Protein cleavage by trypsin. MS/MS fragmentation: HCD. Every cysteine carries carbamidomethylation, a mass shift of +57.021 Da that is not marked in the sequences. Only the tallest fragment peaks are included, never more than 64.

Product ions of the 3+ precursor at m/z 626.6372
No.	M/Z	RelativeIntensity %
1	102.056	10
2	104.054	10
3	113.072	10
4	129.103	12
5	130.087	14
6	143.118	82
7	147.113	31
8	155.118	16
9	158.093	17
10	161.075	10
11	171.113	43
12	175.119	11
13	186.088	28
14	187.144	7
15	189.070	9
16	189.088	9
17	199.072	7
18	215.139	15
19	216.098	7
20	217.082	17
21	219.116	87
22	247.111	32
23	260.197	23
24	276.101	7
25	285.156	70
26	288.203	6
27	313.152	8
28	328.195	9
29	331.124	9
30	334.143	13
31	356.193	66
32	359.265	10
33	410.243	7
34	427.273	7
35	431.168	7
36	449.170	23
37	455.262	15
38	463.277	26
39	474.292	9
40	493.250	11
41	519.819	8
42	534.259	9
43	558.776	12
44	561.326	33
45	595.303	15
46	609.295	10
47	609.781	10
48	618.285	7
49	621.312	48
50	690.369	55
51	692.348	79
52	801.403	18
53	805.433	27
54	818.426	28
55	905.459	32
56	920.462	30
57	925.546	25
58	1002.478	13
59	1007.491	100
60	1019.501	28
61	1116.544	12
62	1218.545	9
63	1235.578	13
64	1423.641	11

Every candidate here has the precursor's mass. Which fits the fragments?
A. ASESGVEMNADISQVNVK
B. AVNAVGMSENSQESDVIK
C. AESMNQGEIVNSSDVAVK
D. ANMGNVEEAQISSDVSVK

B. A count of matched b and y ions gives 1 for A, 16 for B, 1 for C and 2 for D.

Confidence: almost certain
Interpreted peaks: immonium E = 102.06, immonium M = 104.05, y1-H2O = 129.10, y1-NH3 = 130.09, a2 = 143.12, y1 = 147.11, int NA-CO = 158.09, int GM-CO = 161.08, b2 = 171.11, int NA = 186.09, int GM = 189.07, int SE-CO = 189.09, int SE-H2O = 199.07, int SQ = 216.10, int SE = 217.08, y2 = 260.20, int GMS = 276.10, b3 = 285.16, int SEN = 331.12, b4 = 356.19, y3 = 359.27, b5 = 455.26, y4 = 474.29, y5 = 561.33, y11-NH3++ = 609.78, y11++ = 618.29, y6 = 690.37, y7-NH3 = 801.40, y7 = 818.43, y8 = 905.46, y9-NH3 = 1002.48, y9 = 1019.50, y11-NH3 = 1218.55, y11 = 1235.58, y13 = 1423.64